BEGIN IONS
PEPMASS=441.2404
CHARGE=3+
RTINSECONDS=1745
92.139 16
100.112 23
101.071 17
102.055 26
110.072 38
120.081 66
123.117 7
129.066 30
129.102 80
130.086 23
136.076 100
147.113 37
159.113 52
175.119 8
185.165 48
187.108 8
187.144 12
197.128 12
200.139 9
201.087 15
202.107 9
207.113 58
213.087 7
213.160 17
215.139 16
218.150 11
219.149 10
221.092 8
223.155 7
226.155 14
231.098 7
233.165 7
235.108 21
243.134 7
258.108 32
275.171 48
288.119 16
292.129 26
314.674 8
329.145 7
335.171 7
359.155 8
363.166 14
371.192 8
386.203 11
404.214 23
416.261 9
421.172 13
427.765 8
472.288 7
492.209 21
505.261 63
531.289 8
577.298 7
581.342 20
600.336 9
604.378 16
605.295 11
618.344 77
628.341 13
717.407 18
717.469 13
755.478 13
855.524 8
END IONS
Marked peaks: 101.071: int(GA-CO) | 102.055: immonium E | 129.066: int(GA) | 129.102: y1-H2O | 130.086: y1-NH3 | 136.076: immonium Y | 147.113: y1 | 185.165: int(IV-CO) | 187.144: int(LT-CO) | 197.128: int(LT-H2O) | 200.139: y2-H2O | 201.087: int(AE) | 207.113: a2 | 213.087: int(TE-H2O) | 213.160: int(IV) | 215.139: int(LT) | 218.150: y2 | 221.092: int(YG) | 231.098: int(TE) | 235.108: b2 | 243.134: int(EI) | 258.108: int(GAE) | 275.171: y3 | 288.119: int(TEG) | 292.129: b3 | 335.171: a4 | 359.155: int(TEGA) | 363.166: b4 | 371.192: int(GAEI) | 386.203: y4-H2O | 404.214: y4 | 421.172: int(YGAE) | 492.209: b5 | 505.261: y5 | 577.298: a6 | 600.336: y6-H2O | 605.295: b6 | 618.344: y6 | 717.407: y7
Hits:
* AYGAEIVLTEGAK (confidence 99%)
Formula: C59H96N14O20; Mass error: +5.2 ppm; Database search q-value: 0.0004; Protein match: cysteine synthase (cysK, C7GAZ8); Location: 111-123; Species: Roseburia intestinalis

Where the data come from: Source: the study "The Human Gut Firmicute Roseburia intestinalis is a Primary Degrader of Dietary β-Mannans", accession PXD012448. The sample analysed here came from Roseburia intestinalis L1-82. Sample details: strain: L1-82; genome: PRJNA30005; medium: YCFA with 0.5% acetylated galactoglucomannan; time: mid-exponential phase. The digest was prepared with trypsin. Note that the data were acquired on Q Exactive with HCD fragmentation.